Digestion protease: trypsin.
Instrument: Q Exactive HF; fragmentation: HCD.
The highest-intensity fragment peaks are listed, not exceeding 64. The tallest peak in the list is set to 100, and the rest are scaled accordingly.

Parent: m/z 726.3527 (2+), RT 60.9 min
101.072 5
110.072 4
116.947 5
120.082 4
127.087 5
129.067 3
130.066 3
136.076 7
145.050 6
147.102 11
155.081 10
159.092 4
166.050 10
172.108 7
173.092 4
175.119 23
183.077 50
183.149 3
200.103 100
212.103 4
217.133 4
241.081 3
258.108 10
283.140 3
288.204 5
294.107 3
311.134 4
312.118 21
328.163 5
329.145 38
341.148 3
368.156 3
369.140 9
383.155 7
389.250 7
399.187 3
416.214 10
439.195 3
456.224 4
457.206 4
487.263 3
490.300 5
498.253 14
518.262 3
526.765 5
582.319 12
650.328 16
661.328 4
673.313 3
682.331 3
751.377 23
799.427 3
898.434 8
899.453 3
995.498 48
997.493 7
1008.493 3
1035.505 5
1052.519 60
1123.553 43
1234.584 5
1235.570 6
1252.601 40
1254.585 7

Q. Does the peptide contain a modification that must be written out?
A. Yes. What should be reported: carbamidomethylation on C9.

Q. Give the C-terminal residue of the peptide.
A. It is arginine (R).

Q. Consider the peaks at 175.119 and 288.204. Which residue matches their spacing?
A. The spacing comes out at 113.085. That corresponds to leucine or isoleucine (L/I), residue mass 113.084.

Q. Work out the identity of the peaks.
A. 175.12 [y1], 288.20 [y2], 389.25 [y3], 490.30 [y4], 650.33 [y5], 751.38 [y6], 995.50 [y8], 498.25 [y8^2], 1052.52 [y9], 526.77 [y9^2], 1123.55 [y10], 1252.60 [y11], 200.10 [b2], 329.15 [b3], 457.21 [b5], 1234.58 [y11-18], 1235.57 [y11-17], 183.08 [b2-17], 311.13 [b3-18], 312.12 [b3-17], 383.16 [b4-17], 439.20 [b5-18], 172.11 [a2], 127.09 [GP-28 internal], 129.07 [AG internal], 155.08 [GP internal], 258.11 [QE internal], 101.07 [Imm-Q], 120.08 [Imm-F]

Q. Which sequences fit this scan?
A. {"AQEAGPFTC[+57.0215]TTLR": 0.99}

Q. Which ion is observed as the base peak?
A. m/z 200.103 is identified as b2, representing the first 2 residues (AQ), charge 1+.